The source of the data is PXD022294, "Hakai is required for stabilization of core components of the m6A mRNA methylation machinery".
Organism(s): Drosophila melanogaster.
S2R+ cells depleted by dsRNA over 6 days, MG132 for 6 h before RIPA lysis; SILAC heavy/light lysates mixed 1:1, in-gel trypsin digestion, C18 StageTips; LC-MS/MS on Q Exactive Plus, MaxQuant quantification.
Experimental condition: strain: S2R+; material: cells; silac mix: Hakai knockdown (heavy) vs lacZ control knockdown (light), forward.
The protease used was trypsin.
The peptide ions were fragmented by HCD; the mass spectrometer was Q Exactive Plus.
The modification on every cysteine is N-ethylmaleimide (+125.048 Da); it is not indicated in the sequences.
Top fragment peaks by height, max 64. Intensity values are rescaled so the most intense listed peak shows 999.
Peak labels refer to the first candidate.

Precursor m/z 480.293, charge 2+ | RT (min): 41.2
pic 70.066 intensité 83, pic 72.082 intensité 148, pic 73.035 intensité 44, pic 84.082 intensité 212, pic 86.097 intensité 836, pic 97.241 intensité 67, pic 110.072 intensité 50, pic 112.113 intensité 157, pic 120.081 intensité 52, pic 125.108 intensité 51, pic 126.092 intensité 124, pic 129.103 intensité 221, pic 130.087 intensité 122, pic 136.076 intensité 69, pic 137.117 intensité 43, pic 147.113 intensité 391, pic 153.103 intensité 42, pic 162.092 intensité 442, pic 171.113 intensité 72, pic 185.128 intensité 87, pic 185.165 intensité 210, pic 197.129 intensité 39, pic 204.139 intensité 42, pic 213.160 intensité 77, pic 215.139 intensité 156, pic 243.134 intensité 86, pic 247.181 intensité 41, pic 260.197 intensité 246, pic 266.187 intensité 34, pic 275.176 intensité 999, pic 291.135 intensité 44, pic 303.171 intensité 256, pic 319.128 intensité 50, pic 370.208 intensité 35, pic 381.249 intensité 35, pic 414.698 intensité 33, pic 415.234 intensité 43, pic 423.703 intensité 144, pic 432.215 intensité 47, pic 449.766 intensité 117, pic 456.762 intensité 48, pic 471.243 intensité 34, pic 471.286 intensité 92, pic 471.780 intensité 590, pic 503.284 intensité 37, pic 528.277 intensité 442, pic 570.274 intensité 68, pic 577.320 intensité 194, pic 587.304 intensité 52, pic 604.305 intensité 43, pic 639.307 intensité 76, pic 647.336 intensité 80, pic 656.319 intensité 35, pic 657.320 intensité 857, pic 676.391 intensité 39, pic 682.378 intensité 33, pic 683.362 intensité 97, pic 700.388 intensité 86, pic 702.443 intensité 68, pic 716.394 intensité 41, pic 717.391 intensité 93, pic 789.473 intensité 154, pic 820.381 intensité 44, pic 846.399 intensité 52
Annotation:
| m/z | ion |
|---|---|
| 147.113 | y1 |
| 260.197 | y2 |
| 702.443 | y6 |
| 789.473 | y7 |
| 171.113 | b1 |
| 587.304 | b5 |
| 700.388 | b6 |
| 129.103 | y1-18 |
| 130.087 | y1-17 |
| 570.274 | b5-17 |
| 682.378 | b6-18 |
| 683.362 | b6-17 |
| 471.286 | p-18(2+) |
| 471.780 | p-17(2+) |
| 84.082 | immonium K-17 |
| 86.097 | immonium L/I |
Matches:
- (ac)-KSDTIIIK (prob. 0.90)
Mods: acetylation on the N-terminus
Intensity explained: 36%
From protein: FI21236p1 (rump, Q9VHC7)
Residues: 561-568
Taxon: Drosophila melanogaster
Precursor neutral mass: 958.571 Da
Order taken from the database: D3-I5